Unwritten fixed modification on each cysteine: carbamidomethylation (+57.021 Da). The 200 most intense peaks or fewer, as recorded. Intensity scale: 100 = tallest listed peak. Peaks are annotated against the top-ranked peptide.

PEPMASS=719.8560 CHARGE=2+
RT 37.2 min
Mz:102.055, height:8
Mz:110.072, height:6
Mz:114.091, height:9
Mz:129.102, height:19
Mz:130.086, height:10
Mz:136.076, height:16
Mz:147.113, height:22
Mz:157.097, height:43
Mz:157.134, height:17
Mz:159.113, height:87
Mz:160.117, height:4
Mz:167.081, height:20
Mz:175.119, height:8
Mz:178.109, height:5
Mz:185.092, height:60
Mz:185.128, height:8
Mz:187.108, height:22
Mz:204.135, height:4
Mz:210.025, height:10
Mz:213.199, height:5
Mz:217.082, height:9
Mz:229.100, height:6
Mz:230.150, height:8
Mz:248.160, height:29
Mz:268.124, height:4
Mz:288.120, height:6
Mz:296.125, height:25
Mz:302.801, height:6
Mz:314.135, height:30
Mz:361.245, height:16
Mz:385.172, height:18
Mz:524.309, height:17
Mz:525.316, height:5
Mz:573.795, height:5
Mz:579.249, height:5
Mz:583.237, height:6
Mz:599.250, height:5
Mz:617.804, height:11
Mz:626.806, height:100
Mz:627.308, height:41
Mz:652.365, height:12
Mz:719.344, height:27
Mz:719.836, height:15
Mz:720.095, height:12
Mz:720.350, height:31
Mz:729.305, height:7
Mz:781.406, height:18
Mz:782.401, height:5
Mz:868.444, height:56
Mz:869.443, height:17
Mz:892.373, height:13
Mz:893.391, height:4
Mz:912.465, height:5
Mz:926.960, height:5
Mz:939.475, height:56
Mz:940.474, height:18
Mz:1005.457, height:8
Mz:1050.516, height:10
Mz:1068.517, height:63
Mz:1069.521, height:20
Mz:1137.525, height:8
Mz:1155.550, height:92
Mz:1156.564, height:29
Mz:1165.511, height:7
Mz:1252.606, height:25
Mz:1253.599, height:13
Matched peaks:
102.055 immonium E
129.102 y1-H2O
130.086 y1-NH3
136.076 immonium Y
147.113 y1
157.097 int PS-CO
159.113 a2
160.117 a2 iso1
167.081 int PS-H2O
185.092 int PS
187.108 b2
217.082 int SE
230.150 y2-H2O
248.160 y2
288.120 int SEA
296.125 int PSE-H2O
314.135 int PSE
361.245 y3
385.172 int PSEA
524.309 y4
525.316 y4 iso1
617.804 y11-H2O^2
626.806 y11^2
627.308 y11^2 iso1
652.365 y5
781.406 y6
868.444 y7
869.443 y7 iso1
939.475 y8
940.474 y8 iso1
1050.516 y9-H2O
1068.517 y9
1069.521 y9 iso1
1155.550 y10
1252.606 y11
1253.599 y11 iso1
Best match: SVPSEASEQYLTK - almost certain
Formula: C62H99N15O24 | Matched intensity: 78% | Bonds covered: 11 of 12 | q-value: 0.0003 | Measured neutral mass: 1437.697 Da | Residues the ladder does not order: S1-V2

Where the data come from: Organisms in this study: Mus musculus and Rattus norvegicus. The protease used was trypsin.